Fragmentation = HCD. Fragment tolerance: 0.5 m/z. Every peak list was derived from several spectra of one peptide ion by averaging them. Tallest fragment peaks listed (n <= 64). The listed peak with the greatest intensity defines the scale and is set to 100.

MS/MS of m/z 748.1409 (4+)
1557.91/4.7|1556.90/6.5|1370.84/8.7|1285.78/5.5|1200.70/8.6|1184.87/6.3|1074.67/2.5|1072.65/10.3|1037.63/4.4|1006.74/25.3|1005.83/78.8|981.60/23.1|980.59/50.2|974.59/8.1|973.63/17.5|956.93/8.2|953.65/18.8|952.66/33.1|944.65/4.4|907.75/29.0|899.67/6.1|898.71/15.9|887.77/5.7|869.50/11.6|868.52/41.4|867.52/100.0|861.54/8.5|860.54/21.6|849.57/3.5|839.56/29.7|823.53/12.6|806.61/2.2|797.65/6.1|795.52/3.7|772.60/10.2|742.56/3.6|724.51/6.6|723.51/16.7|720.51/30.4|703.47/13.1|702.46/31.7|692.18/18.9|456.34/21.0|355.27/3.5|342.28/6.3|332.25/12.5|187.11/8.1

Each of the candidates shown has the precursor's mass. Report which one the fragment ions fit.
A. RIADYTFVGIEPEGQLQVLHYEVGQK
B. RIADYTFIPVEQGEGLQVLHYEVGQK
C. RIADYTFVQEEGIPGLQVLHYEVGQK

B

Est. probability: 0.99
Identified fragments: [(332.25, "y3"), (456.34, "b4"), (702.46, "b6-H2O"), (703.47, "b6-H2O isotope"), (720.51, "b6"), (723.51, "y6"), (724.51, "y6 isotope"), (849.57, "b7-H2O"), (860.54, "y7"), (861.54, "y7 isotope"), (867.52, "b7"), (868.52, "b7 isotope"), (898.71, "y16-H2O++"), (907.75, "y16++ or y24+++"), (952.66, "a8"), (956.93, "y17++"), (973.63, "y8"), (974.59, "y8 isotope"), (980.59, "b8"), (981.60, "b8 isotope"), (1005.83, "y18++"), (1072.65, "y9"), (1200.70, "y10"), (1370.84, "y12"), (1556.90, "y14"), (1557.91, "y14 isotope")]